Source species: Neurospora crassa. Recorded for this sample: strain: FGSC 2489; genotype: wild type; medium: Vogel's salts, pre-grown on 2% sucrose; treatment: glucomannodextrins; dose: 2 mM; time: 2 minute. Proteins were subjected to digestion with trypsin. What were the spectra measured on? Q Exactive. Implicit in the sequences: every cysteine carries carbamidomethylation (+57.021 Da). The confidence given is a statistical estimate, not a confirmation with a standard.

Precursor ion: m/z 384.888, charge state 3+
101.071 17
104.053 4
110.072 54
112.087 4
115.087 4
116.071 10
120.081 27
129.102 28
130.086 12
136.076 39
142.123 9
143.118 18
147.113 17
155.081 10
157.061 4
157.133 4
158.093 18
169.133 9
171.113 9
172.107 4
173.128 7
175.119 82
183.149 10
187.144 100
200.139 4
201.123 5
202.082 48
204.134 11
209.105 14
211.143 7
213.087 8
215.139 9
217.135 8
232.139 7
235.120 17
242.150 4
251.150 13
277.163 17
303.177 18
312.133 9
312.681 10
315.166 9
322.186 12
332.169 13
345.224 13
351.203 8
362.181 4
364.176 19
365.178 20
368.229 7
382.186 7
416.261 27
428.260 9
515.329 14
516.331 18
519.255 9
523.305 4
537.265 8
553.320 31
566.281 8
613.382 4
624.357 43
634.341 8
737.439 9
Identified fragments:
110.072 imm H
112.087 imm R-NH3
158.093 y1-NH3
173.128 int LS-CO
175.119 y1
187.144 a2
201.123 int LS
202.082 int SN
209.105 int AH
215.139 b2
232.139 y2
242.150 int LAG
251.150 int HL
277.163 y5^2+
303.177 y3
312.681 y6^2+
315.166 int LSN
322.186 int IAH
351.203 y10^3+
416.261 y4
553.320 y5
624.357 y6
737.439 y7
Peptide: TLSNIAHLAGR (confident, 99%)
Elemental formula: C49H85N17O15; Calculated mass: 1151.6411 Da; Bond coverage: 9 of 10; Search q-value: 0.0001; Taxon: Neurospora crassa; Observed mass: 1151.642 Da